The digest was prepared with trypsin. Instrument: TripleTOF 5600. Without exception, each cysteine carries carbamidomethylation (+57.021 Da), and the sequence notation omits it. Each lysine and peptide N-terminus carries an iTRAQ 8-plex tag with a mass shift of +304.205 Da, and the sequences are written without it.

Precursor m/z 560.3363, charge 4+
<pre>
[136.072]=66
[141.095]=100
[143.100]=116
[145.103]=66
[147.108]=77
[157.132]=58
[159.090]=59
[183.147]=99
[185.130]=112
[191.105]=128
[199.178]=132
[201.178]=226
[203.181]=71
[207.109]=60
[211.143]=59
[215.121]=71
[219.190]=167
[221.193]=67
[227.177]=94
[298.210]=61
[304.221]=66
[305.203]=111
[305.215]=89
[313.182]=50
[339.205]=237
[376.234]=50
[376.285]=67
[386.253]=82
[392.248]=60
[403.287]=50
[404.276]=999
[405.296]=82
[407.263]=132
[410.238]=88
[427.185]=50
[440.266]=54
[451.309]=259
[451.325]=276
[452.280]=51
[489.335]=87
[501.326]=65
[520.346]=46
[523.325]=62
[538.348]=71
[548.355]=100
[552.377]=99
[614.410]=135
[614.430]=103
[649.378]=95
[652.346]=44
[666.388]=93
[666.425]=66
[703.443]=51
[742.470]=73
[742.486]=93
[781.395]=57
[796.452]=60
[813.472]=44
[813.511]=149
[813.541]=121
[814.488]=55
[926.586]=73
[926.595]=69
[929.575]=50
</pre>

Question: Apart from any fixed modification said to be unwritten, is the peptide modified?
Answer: No, nothing to report.

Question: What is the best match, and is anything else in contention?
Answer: VPLQAILLADSFNTK
Reliability: 99%

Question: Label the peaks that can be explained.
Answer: {"y1": 451.325, "y4": 813.472, "b1": 404.276, "b2": 501.326, "b3": 614.410, "b4": 742.470, "b5": 813.511, "b6": 926.595, "y3-NH3": 649.378, "y4-NH3": 796.452, "a1": 376.285, "AIL internal": 298.210, "PLQA internal": 410.238}

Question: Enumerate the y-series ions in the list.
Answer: y1 and y4.

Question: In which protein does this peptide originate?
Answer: Translation initiation factor eIF2B subunit epsilon (Ahy_A06g027457, A0A445CNQ1), residues 25 to 39 (other genes whose proteins hold it: 1).